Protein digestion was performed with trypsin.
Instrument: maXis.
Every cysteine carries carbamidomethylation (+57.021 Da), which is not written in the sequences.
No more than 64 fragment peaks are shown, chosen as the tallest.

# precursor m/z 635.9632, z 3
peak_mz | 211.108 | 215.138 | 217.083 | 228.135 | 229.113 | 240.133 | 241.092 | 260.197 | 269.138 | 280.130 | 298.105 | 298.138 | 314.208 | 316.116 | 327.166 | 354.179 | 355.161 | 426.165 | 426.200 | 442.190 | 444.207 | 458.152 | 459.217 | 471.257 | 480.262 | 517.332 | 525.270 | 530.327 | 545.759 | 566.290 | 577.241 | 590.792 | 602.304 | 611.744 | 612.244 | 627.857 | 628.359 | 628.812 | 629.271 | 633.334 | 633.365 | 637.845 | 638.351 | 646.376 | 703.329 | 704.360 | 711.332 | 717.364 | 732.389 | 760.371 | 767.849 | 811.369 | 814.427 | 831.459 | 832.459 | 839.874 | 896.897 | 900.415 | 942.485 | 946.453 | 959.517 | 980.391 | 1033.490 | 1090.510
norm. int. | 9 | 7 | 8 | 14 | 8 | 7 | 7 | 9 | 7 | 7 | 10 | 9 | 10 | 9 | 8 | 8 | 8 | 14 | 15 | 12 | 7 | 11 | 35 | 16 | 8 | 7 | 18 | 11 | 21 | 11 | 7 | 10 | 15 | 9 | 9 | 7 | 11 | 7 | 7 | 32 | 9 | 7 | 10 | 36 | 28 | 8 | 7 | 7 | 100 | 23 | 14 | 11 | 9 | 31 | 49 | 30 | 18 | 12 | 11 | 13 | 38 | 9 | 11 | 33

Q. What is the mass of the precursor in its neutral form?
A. 1904.868 Da, where the mass equals 3 times (m/z − 1.00728).

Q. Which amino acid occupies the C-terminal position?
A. Arginine, written R.

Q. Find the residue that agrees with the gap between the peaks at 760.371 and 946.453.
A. The gap amounts to 186.082; the matching residue is tryptophan (W) at residue mass 186.079.

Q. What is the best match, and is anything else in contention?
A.
- LNGSESDIGSWGHEYVR, 99%

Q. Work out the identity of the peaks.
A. 211.11 -> b2-NH3, 228.14 -> b2, 354.18 -> b4-H2O, 355.16 -> b4-NH3, 545.76 -> y9++, 566.29 -> y4, 602.30 -> y10++, 703.33 -> y12++, 760.37 -> y6, 767.85 -> y13++, 811.37 -> y14++, 839.87 -> y15++, 896.90 -> y16++, 946.45 -> y7, 1033.49 -> y8, 1090.51 -> y9